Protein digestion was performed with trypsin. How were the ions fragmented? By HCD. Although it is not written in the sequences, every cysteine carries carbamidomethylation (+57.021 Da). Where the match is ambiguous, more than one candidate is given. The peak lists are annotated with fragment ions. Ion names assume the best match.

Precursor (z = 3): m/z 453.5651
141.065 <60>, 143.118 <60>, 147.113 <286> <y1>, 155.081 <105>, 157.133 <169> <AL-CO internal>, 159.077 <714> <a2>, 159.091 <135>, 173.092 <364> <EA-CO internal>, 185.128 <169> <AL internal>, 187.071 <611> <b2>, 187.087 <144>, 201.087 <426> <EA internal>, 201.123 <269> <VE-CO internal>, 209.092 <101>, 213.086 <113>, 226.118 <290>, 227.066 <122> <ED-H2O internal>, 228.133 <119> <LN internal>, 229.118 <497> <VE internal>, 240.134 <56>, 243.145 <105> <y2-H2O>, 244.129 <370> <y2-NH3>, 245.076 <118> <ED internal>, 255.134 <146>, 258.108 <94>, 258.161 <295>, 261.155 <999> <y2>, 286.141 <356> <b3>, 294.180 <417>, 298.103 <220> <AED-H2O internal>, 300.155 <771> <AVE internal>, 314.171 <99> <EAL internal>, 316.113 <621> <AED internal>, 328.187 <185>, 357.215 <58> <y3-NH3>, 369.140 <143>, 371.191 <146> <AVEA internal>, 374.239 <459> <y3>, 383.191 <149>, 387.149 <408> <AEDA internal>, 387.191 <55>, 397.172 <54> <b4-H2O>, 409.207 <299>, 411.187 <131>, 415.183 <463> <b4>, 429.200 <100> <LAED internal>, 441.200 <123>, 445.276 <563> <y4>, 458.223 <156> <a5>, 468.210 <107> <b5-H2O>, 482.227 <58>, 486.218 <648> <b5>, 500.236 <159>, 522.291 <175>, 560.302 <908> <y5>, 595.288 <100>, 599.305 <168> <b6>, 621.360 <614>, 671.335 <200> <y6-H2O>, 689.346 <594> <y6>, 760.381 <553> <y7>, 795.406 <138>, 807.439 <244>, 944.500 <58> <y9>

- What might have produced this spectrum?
  DAVEALAEDALNK
Match probability: 0.99

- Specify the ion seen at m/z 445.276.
  m/z 445.276 = y4; the last 4 residues (ALNK), charge 1+.